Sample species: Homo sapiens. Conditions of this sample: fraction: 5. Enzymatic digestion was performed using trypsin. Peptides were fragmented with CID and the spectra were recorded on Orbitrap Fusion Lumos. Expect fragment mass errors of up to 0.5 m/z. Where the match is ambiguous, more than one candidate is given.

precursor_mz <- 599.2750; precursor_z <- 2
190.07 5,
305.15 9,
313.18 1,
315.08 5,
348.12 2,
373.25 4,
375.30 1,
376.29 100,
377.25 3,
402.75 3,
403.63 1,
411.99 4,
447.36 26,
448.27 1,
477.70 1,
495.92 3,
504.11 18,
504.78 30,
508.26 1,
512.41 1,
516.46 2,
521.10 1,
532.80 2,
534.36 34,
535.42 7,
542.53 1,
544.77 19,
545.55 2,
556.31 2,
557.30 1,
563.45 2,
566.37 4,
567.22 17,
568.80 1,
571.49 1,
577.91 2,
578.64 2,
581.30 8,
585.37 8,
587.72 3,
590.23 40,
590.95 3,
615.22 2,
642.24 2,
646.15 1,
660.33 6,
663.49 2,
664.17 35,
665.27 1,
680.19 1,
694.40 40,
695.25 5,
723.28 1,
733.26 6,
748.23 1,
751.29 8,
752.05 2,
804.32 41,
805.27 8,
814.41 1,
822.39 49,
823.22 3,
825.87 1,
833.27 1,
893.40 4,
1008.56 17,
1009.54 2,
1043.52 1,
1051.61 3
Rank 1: [Acetyl]-M[Oxidation]DAQC[Carbamidomethyl]SAK[TMT6plex] - very strong
Modifications: acetylation on the N-terminus, oxidation on M1, carbamidomethylation on C5 and a TMT 6/10/11-plex tag on K8; Theoretical neutral mass: 1196.5368 Da; Precursor error: -1.2 ppm; Explained intensity: 77%; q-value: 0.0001; Source protein: Choline-phosphate cytidylyltransferase A (PCYT1A, P49585); Location: 1-8; Residues the ladder does not order: none
Peak assignments: y1 = 376.29, y2 = 447.36, y3 = 534.36, y4 = 694.40, y5 = 822.39, y6 = 893.40, y7 = 1008.56, y7++ = 504.78, b1 = 190.07, b2 = 305.15, b4 = 504.11, b5 = 664.17, b6 = 751.29, b6-H2O = 733.26, b7-H2O = 804.32, prec-H2O++ = 590.23, y1 13C = 377.25, y2 13C = 448.27, y3 13C = 535.42, b5 13C = 665.27, y4 13C = 695.25, y5 13C = 823.22, y7 13C = 1009.54